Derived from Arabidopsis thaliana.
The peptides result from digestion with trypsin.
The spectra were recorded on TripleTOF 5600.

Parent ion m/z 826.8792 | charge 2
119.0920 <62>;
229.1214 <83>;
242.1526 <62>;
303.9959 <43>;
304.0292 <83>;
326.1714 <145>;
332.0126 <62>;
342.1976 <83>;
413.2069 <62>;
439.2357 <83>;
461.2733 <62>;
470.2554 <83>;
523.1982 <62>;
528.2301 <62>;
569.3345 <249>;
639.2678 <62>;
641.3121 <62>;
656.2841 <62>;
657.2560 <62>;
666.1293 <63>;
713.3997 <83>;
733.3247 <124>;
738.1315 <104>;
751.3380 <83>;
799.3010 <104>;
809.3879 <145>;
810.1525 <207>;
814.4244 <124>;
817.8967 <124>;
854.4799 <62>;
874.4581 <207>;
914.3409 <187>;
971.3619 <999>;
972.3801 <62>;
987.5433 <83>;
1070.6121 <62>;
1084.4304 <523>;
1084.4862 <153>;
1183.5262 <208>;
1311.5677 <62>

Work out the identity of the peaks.
639.2678 y(5) | 799.3010 y(6) +C(+57.02) | 914.3409 y(7) +D | 971.3619 y(8) +G | 1084.4304 y(9) +I | 1183.5262 y(10) +V | 1311.5677 y(11) +Q | 656.2841 y(11)^2+ | 229.1214 b(2) +DL | 342.1976 b(3) +L | 470.2554 b(4) +Q | 569.3345 b(5) +V

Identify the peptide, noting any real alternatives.
  DLLQVIGDC(+57.02)GDEYR | confident, 99%

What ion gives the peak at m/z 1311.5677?
At m/z 1311.5677 the ion is y(11), which denotes the last 11 residues (QVIGDCGDEYR), charge 1+.

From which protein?
(thale cress) hypothetical protein (AT9943_LOCUS7852, A0A7G2EEC1), residues 369 to 382; the same sequence is also encoded elsewhere (other genes: 4).

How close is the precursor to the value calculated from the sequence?
We calculate m/z 826.8829, so the error is -4.4 ppm.

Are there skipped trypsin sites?
No, none.